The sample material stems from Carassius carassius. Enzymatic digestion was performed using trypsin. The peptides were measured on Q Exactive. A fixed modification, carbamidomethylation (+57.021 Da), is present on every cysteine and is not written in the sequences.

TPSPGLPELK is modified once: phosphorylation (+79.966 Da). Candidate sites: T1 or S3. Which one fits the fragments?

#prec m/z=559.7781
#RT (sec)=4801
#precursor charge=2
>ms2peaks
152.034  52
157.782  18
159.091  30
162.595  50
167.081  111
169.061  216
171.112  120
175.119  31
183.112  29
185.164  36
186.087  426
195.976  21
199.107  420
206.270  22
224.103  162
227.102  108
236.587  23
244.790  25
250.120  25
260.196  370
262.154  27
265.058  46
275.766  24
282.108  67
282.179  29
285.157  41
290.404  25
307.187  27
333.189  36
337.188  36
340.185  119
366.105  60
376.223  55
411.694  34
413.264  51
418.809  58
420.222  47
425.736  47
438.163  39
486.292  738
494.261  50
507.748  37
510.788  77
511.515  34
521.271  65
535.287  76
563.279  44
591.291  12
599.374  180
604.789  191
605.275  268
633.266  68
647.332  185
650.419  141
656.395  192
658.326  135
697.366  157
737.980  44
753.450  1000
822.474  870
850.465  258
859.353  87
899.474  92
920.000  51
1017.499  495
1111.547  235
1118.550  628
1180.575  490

The modification lies on S3, hence TPS(+79.97)PGLPELK. Putting the modification on S3 matches b2 at 199.107 and y9 at 1017.499; putting it on T1 does not.

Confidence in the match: very strong
Assigned peaks: 171.112 a2; 199.107 b2; 227.102 PE internal; 260.196 y2; 265.058 PS(+79.97) internal; 340.185 LPE internal; 366.105 b3; 486.292 y4; 494.261 PGLPE internal; 510.788 p-H3PO4 2+; 535.287 b6-H3PO4; 599.374 y5; 633.266 b6; 656.395 y6; 753.450 y7; 822.474 y8-H3PO4; 859.353 b8; 1017.499 y9; 1118.550 p